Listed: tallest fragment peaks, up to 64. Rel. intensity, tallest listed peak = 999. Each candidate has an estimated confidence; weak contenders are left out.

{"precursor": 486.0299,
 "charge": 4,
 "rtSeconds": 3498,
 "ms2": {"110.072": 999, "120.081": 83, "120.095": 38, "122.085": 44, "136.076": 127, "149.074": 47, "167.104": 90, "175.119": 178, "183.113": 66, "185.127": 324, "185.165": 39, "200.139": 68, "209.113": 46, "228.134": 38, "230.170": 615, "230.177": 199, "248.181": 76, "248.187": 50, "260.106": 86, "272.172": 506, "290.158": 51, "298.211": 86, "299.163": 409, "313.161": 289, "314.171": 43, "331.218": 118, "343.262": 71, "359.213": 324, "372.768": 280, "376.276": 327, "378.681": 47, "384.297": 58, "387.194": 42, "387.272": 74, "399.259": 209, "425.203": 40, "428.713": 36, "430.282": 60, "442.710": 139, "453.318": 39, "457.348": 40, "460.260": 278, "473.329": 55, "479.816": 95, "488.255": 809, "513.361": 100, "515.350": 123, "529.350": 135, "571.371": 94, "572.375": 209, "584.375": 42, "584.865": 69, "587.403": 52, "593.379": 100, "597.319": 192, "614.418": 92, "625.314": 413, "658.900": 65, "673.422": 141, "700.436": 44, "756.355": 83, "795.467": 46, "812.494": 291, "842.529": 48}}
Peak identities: 376.276 y(1) +K(tmt); 372.768 y(4) 2+ +LVR; 430.282 y(5) 2+ +D; 479.816 y(6) 2+ +V; 529.350 y(7) 2+ +V; 593.379 y(8) 2+ +Q; 658.900 y(9) 2+ +M; 359.213 b(1) +(tmt)-E; 488.255 b(2) +E; 625.314 b(3) +H; 313.161 b(3) 2+; 756.355 b(4) +M; 378.681 b(4) 2+; 442.710 b(5) 2+ +Q; 515.350 y(2)-NH3; 614.418 y(3)-NH3; 842.529 y(5)-NH3; 584.375 y(8)-H2O 2+; 584.865 y(8)-NH3 2+; 331.218 a(1); 460.260 a(2); 597.319 a(3); 200.139 internal QV-CO; 228.134 internal QV; 260.106 internal MQ; 314.171 internal VVD; 110.072 immonium H; 230.170 tag ion
Possible sequences:
1) (tmt)-EEHMQVVDLVRK(tmt) 99%
PTMs: a TMT 6/10/11-plex tag on the N-terminus and a TMT 6/10/11-plex tag on K12 | Monoisotopic mass: 1940.0919 Da | Precursor error: -0.7 ppm | Explained intensity: 59% | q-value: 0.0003 | From protein: Na(+)/H(+) exchange regulatory cofactor NHE-RF3 (PDZK1, Q5T2W1) | Residues: 66-77 | Neutral mass: 1940.090 Da | Residues the ladder does not order: L9-R11

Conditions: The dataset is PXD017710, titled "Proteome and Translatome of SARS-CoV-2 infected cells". Species: Homo sapiens. enzyme=trypsin. Mass spectrometer Q Exactive HF, fragmentation HCD.